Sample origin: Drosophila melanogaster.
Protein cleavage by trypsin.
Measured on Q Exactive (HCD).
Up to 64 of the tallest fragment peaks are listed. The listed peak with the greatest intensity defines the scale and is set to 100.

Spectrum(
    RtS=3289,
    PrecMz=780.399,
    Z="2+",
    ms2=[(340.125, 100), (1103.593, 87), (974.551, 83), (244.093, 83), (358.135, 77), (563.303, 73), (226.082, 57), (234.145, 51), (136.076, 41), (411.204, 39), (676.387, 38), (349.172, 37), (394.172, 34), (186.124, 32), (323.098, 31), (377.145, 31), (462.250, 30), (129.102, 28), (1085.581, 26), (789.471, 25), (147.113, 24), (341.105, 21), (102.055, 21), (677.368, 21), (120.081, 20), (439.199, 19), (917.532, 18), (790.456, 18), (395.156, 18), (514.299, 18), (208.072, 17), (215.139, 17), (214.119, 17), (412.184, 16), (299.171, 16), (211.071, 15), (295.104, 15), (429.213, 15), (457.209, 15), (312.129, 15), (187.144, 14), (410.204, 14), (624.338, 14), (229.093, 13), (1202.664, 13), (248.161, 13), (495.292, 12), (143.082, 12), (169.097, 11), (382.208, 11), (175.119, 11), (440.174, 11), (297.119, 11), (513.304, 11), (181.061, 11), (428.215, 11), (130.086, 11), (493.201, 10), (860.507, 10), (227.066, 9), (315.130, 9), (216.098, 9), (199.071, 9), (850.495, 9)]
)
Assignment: ENNVEGGALLTLDSK
Certainty: 99%
Alternative assignments: nothing close
Mods: none; Elemental formula: C65H110N18O26; Monoisotopic mass: 1558.7839 Da; Matched intensity: 63%; Bond coverage: 12 of 14
Annotated peaks:
| m/z | ion |
|---|---|
| 102.055 | a1 |
| 129.102 | y1-18 |
| 130.086 | y1-17 |
| 147.113 | y1 |
| 186.124 | int(NV-28) |
| 187.144 | int(LT-28) |
| 214.119 | int(NV) |
| 215.139 | int(LT) |
| 216.098 | a2 |
| 226.082 | b2-18 |
| 227.066 | b2-17 |
| 229.093 | int(NN) |
| 234.145 | y2 |
| 244.093 | b2 |
| 299.171 | int(GGAL) |
| 315.130 | int(EGGA) |
| 340.125 | b3-18 |
| 341.105 | b3-17 |
| 349.172 | y3 |
| 358.135 | b3 |
| 440.174 | b4-17 |
| 563.303 | y5 |
| 676.387 | y6 |
| 789.471 | y7 |
| 860.507 | y8 |
| 917.532 | y9 |
| 974.551 | y10 |
| 1085.581 | y11-18 |
| 1103.593 | y11 |
| 1202.664 | y12 |